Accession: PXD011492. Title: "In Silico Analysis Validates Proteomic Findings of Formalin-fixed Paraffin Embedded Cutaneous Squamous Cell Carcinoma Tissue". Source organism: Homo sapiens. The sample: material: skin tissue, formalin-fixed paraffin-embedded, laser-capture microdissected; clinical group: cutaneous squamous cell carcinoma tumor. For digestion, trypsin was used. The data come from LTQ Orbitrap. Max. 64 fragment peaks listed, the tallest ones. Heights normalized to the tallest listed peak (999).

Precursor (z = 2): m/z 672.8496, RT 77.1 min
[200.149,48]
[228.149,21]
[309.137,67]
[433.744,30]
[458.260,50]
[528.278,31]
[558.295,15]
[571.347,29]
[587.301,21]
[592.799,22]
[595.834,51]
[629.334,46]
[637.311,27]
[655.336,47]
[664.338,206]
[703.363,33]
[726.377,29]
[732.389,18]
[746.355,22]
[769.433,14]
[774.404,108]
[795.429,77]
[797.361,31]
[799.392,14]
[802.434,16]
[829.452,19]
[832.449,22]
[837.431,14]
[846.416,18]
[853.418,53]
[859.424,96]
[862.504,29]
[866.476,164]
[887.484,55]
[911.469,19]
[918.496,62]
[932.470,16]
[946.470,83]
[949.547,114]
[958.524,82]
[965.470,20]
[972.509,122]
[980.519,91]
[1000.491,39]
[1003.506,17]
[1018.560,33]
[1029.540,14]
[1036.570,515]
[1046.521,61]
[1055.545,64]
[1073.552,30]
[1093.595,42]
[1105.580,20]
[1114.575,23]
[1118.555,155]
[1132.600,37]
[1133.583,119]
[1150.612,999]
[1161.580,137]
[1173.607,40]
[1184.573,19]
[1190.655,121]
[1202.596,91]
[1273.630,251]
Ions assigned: {"y8": 862.504, "y9": 949.547, "y10": 1036.570, "y11": 1150.612, "b8": 853.418, "b9": 1000.491, "y10-H2O": 1018.560, "y11-H2O": 1132.600, "y11-NH3": 1133.583, "prec-NH3^2+": 664.338}
ID: H(cam)NSSGSILFLGR (prob. 60%); else (cam)-HNSSGSILFLGR (prob. 30%)
The doubt is over which residue is modified.
Protein match: Leukocyte elastase inhibitor (SERPINB1, P30740)
Location: 364-375
Species: Homo sapiens